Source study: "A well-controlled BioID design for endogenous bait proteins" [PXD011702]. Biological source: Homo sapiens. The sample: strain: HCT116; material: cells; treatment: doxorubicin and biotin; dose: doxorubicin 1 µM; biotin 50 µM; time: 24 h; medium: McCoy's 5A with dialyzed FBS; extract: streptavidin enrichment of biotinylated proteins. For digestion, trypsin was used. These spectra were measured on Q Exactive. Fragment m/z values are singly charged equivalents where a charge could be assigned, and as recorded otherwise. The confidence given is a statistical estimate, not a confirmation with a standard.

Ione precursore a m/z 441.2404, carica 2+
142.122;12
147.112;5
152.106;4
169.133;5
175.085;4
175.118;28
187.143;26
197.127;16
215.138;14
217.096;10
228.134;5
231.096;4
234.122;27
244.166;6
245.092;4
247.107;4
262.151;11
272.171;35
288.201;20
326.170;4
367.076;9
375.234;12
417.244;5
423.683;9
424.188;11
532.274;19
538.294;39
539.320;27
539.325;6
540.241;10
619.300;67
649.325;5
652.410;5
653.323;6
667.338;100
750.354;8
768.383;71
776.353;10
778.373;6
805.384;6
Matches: {"LTEYLSR": "99%"}
Chemical formula: C39H64N10O13 | Precursor error: +0.9 ppm | Intensity explained: 49% | Backbone bonds with an ion: 6 of 6 | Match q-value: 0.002 | Observed mass: 880.466 Da | Order not shown by the fragments: none
Ions assigned: y(1) (175.12) | a(2) (187.14) | b(2)-H2O (197.13) | b(2) (215.14) | internal-TE (231.10) | y(2) (262.15) | b(3)-H2O (326.17) | y(3) (375.23) | y(4) (538.29) | y(5)-H2O (649.33) | y(5) (667.34) | y(6) (768.38)